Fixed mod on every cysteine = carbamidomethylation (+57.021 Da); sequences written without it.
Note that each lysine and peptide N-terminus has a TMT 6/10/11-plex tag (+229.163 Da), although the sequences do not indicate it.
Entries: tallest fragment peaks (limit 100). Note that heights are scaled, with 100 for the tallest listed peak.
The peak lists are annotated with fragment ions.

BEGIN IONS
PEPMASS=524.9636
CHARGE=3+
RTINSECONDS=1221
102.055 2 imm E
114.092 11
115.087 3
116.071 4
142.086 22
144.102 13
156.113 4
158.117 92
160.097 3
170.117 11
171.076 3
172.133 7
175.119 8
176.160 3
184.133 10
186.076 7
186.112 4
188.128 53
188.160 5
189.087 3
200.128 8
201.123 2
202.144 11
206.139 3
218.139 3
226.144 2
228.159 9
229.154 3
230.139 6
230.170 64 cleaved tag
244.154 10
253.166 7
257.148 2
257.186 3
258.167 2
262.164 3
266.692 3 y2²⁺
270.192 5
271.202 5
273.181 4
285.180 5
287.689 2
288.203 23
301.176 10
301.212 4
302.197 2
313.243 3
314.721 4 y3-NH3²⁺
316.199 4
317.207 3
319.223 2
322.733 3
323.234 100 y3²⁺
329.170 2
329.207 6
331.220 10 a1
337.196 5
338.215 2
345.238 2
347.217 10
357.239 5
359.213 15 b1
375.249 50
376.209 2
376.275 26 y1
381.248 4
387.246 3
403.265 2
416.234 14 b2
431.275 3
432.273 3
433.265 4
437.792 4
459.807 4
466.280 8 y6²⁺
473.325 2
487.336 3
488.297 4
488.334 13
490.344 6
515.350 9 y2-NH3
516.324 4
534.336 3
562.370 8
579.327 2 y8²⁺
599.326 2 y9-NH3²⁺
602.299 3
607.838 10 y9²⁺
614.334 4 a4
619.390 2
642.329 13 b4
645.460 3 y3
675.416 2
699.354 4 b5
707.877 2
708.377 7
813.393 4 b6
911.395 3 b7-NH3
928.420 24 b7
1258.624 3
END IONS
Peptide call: EGPEGNDIRK - 0.99
Formula: C61[13C]8H115N17[15N]2O22
Precursor mass error: +1.1 ppm
Intensity explained: 36%
Bond coverage: 8 of 9
Taxon: Mus musculus

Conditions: This sample is of Mus musculus origin. The peptides come from proteins digested with trypsin. Fragment spectra were generated by HCD and measured on Q Exactive.